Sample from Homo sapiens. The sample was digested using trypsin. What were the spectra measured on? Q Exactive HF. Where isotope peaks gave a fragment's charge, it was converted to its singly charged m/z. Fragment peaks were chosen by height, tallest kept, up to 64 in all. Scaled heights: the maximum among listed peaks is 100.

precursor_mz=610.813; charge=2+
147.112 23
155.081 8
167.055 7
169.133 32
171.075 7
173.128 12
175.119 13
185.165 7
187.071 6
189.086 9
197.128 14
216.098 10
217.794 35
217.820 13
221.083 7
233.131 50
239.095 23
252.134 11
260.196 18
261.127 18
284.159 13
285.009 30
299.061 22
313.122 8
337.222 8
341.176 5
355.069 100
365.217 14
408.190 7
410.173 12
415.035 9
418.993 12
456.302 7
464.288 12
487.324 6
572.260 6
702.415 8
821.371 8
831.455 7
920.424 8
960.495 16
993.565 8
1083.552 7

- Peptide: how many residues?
  Peptide length = 10 residues.

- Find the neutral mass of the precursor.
  Multiplying (m/z − 1.00728) by 2 gives a neutral mass of 1219.611 Da.

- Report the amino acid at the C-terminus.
  It is lysine (K).

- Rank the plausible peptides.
  M[+15.9949]LEENTNILK
Probability correct: 99%
Alternative assignments: none found

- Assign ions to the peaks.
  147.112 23 y1
155.081 8 unassigned
167.055 7 unassigned
169.133 32 unassigned
171.075 7 unassigned
173.128 12 unassigned
175.119 13 unassigned
185.165 7 unassigned
187.071 6 unassigned
189.086 9 unassigned
197.128 14 b2-CH4SO
216.098 10 unassigned
217.794 35 unassigned
217.820 13 unassigned
221.083 7 unassigned
233.131 50 a2
239.095 23 unassigned
252.134 11 unassigned
260.196 18 y2
261.127 18 b2
284.159 13 unassigned
285.009 30 unassigned
299.061 22 unassigned
313.122 8 unassigned
337.222 8 unassigned
341.176 5 unassigned
355.069 100 unassigned
365.217 14 unassigned
408.190 7 unassigned
410.173 12 unassigned
415.035 9 unassigned
418.993 12 unassigned
456.302 7 unassigned
464.288 12 unassigned
487.324 6 y4
572.260 6 unassigned
702.415 8 y6
821.371 8 unassigned
831.455 7 y7
920.424 8 unassigned
960.495 16 y8
993.565 8 unassigned
1083.552 7 unassigned

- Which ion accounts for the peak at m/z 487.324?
  The ion y4 accounts for m/z 487.324: the last 4 residues (NILK), charge 1+.

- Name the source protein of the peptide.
  Tropomodulin-3 (TMOD3, Q9NYL9), residues 308 to 317.

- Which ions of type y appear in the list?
  y1, y2, y4, y6, y7 and y8.

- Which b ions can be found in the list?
  b2.